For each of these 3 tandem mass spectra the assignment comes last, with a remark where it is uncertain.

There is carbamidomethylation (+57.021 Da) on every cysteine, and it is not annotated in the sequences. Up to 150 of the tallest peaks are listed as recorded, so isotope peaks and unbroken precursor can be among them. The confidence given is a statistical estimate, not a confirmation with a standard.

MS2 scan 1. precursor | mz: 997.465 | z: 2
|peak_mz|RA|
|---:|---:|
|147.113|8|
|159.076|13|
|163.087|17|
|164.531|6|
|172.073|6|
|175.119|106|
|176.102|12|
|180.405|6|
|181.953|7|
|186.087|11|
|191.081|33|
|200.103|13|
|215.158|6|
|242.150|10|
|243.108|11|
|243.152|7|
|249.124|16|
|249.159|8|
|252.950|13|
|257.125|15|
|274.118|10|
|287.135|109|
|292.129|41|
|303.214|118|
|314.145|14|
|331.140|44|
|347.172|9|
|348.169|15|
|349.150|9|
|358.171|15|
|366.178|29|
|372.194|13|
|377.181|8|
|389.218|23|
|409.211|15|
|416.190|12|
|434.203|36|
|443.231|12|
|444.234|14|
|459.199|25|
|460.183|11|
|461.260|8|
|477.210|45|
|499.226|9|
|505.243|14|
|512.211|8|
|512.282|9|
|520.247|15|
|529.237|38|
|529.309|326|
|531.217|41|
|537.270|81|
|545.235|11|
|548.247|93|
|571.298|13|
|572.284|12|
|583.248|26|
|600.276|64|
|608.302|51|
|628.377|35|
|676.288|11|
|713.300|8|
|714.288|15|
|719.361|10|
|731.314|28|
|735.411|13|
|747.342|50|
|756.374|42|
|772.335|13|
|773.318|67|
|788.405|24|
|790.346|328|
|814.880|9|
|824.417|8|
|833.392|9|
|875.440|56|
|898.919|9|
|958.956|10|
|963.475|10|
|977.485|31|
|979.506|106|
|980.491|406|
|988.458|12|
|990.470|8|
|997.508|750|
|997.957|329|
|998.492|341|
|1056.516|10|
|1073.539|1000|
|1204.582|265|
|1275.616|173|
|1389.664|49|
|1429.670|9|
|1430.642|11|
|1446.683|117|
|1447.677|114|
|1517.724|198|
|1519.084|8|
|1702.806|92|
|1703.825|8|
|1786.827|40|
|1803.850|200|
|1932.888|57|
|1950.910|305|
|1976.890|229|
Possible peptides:
* [Carbamyl]-FTGQAGNAMPTSCVPEKR | 65%
* none of these | 35%
Fragment ions: 159.076 is TG internal; 163.087 is a1; 172.073 is GN internal; 175.119 is y1; 186.087 is GQ internal; 191.081 is b1; 200.103 is QA internal; 243.108 is AGN internal; 257.125 is GQA internal; 274.118 is b2-H2O; 287.135 is TGQ internal; 292.129 is b2; 303.214 is y2; 314.145 is GQAG internal; 331.140 is b3-H2O; 349.150 is b3; 358.171 is TGQA internal; 459.199 is b4-H2O; 460.183 is b4-NH3; 477.210 is b4; 512.282 is y4-NH3; 520.247 is a5; 529.309 is y4; 531.217 is b5-NH3; 537.270 is y9(2+); 545.235 is PTSCV internal; 548.247 is b5; 628.377 is y5; 772.335 is b8-H2O; 773.318 is b8-NH3; 788.405 is y6; 790.346 is b8; 814.880 is y15-NH3(2+); 875.440 is y7; 988.458 is precursor-H2O(2+); 1056.516 is y9-NH3; 1073.539 is y9; 1204.582 is y10; 1275.616 is y11; 1389.664 is y12; 1446.683 is y13; 1447.677 is y13 13C; 1517.724 is y14; 1702.806 is y16; 1786.827 is y17-NH3; 1803.850 is y17

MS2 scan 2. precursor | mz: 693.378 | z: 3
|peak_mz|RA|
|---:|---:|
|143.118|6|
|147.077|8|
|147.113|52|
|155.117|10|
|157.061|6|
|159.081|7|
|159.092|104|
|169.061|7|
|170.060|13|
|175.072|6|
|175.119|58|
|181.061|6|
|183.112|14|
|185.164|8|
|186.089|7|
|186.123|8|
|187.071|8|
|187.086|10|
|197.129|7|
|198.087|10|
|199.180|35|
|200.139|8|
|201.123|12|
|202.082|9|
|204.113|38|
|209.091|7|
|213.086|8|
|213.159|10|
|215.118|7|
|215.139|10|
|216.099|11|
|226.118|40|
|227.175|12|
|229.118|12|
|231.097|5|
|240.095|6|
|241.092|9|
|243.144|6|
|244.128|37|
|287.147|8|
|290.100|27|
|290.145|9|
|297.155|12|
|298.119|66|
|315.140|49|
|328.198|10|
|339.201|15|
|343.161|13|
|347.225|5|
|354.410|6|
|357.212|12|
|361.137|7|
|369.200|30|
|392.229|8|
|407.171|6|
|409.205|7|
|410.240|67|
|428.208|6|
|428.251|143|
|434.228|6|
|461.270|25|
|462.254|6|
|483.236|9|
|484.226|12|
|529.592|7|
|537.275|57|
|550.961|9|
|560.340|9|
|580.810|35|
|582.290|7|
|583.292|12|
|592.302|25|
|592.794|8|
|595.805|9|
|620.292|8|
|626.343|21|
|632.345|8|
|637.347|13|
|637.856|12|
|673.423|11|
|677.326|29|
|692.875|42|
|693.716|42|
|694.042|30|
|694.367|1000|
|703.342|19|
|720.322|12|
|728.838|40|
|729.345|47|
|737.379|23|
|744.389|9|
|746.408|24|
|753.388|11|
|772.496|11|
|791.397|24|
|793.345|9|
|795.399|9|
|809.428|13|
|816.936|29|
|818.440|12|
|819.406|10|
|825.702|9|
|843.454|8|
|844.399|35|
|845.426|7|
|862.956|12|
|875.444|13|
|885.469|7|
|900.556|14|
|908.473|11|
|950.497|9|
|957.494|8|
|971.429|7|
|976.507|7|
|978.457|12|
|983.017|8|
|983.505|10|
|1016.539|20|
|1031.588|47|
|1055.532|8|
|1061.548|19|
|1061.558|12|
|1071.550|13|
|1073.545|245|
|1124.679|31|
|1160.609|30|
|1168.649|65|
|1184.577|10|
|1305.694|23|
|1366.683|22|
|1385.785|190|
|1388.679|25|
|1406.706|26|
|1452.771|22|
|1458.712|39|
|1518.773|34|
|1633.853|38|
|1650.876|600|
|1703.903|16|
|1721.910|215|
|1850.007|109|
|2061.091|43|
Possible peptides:
* LDKAPTFHHMQVLVNTVK | 99%
Order taken from the database: P5-T6, T16-V17
Fragment ions: 147.113 is y1; 185.164 is VL-CO internal; 198.087 is NT-H2O internal; 200.139 is KA internal; 201.123 is a2; 213.159 is VL internal; 216.099 is NT internal; 229.118 is b2; 244.128 is DK internal; 339.201 is b3-H2O; 347.225 is y3; 357.212 is b3; 410.240 is b4-H2O; 428.251 is b4; 461.270 is y4; 483.236 is PTFH internal; 560.340 is y5; 620.292 is PTFHH internal; 626.343 is b6; 673.423 is y6; 772.496 is y7; 809.428 is b14(2+); 816.936 is y14-H2O(2+); 900.556 is y8; 908.473 is b16-NH3(2+); 957.494 is b17-H2O(2+); 983.017 is y17(2+); 1031.588 is y9; 1168.649 is y10; 1305.694 is y11; 1388.679 is b12-NH3; 1452.771 is y12; 1518.773 is b13; 1633.853 is y14-NH3; 1650.876 is y14; 1703.903 is y15-H2O; 1721.910 is y15; 1850.007 is y16

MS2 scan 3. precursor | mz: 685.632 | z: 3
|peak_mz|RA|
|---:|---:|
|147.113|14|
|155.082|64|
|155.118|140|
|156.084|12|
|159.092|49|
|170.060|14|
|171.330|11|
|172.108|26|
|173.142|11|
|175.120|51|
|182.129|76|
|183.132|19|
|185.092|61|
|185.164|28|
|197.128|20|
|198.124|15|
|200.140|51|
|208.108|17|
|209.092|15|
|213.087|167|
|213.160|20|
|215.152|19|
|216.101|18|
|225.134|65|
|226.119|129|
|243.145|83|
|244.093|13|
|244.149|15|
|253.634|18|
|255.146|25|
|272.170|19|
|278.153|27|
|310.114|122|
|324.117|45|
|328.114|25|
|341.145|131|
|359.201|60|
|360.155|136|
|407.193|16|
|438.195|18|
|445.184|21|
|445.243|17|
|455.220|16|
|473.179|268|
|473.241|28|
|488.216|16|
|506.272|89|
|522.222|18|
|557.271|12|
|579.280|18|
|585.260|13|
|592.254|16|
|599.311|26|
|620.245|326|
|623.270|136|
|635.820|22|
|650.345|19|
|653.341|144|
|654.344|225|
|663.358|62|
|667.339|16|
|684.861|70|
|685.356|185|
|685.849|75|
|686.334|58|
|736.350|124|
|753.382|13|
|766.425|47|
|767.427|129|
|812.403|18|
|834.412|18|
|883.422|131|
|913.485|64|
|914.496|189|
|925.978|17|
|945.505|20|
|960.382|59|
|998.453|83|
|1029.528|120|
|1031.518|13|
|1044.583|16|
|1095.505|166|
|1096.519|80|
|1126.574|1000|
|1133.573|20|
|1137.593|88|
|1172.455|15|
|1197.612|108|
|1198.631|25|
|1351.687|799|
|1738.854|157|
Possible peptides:
* [Carbamyl]-EHYFPQDPDFITDEMK | 90%
Order taken from the database: E1-H2, P5-D7
Fragment ions: 147.113 is y1; 278.153 is y2; 310.114 is b2; 328.114 is DPD internal; 341.145 is PQD internal; 360.155 is PDF internal; 407.193 is y3; 438.195 is PQDP internal; 445.184 is a3; 473.179 is b3; 473.241 is PDFI internal; 488.216 is FPQD internal; 522.222 is y4; 592.254 is a4; 620.245 is b4; 623.270 is y5; 736.350 is y6; 883.422 is y7; 960.382 is b7; 998.453 is y8; 1095.505 is y9; 1172.455 is b9

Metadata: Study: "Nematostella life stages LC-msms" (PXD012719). The sample originates from Nematostella vectensis. Protein digestion was performed with trypsin. Spectra were acquired on Q Exactive. The software merged each recognised isotope cluster into one peak at charge 1.